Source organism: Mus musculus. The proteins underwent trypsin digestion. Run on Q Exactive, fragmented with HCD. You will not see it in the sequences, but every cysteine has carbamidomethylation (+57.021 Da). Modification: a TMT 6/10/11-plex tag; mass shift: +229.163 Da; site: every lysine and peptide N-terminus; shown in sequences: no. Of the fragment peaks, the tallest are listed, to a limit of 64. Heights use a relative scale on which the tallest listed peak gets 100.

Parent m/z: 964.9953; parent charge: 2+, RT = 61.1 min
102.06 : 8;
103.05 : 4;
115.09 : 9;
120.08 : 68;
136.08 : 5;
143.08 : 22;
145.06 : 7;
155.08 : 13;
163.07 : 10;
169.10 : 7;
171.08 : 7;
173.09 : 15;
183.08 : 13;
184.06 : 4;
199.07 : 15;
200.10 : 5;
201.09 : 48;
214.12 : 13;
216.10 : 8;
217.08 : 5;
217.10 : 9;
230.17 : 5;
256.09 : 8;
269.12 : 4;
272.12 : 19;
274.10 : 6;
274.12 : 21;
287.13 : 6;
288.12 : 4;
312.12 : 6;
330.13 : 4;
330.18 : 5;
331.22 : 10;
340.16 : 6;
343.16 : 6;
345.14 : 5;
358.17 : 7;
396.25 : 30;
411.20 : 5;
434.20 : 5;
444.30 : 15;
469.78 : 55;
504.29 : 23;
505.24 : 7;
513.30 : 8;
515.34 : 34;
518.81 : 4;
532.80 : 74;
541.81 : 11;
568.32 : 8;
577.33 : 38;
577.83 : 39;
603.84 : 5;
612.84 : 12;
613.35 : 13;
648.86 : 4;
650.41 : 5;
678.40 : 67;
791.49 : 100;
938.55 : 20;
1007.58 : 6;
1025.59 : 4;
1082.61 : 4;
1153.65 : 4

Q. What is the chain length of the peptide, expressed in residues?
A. 18 residues in total.

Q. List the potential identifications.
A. TLAYLFSGAAAAAEAESG
Confidence: 0.99
Other candidates: nothing close

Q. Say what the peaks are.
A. {"y2": 163.07, "b1": 331.22, "b2": 444.30, "b3": 515.34, "b4": 678.40, "b5": 791.49, "b6": 938.55, "b7": 1025.59, "b8": 1082.61, "b9": 1153.65, "y2-H2O": 145.06, "y3-H2O": 274.10, "y4-H2O": 345.14, "b7-H2O": 1007.58, "a4": 650.41, "int. GAA": 200.10, "int. AAA": 214.12, "int. SGA": 216.10, "int. AAE": 272.12, "int. SGAA": 287.13, "int. AES": 288.12, "int. EAE-H2O": 312.12, "int. EAE": 330.13, "int. AAAE": 343.16, "imm(E)": 102.06, "imm(F)": 120.08, "imm(Y)": 136.08, "cleaved tag": 230.17}

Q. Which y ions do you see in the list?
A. y2.

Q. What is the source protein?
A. Myosin-1 (Myh1, Q5SX40), residues 619 to 636.